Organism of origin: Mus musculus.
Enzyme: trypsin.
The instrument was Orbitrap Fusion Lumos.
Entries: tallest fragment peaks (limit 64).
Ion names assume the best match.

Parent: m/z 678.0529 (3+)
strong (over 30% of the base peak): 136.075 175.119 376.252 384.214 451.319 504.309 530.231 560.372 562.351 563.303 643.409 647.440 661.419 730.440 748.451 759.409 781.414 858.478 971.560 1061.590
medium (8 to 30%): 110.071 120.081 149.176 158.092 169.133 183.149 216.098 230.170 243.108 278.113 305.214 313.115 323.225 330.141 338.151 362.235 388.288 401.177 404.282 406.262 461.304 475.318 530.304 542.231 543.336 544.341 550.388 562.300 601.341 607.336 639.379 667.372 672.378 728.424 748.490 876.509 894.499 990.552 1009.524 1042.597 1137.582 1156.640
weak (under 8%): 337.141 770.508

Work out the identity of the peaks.
158.092  y(1)-17
175.119  y(1)
216.098  SQ internal
243.108  QN internal
305.214  intact tag
330.141  SQN internal
401.177  SQNA internal
404.282  b(1)
475.318  b(2)
530.304  y(5)
544.341  b(3)-18
562.351  b(3)
601.341  y(6)
643.409  b(4)-18
661.419  b(4)
672.378  y(7)
730.440  b(5)-18
748.451  b(5)
759.409  y(8)
858.478  y(9)
876.509  b(6)
971.560  y(10)
990.552  b(7)
1042.597  y(11)
1061.590  b(8)
1156.640  y(12)

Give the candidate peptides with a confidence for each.
(+304.21)-VASVSQNAIVSAAGNIAR - 99%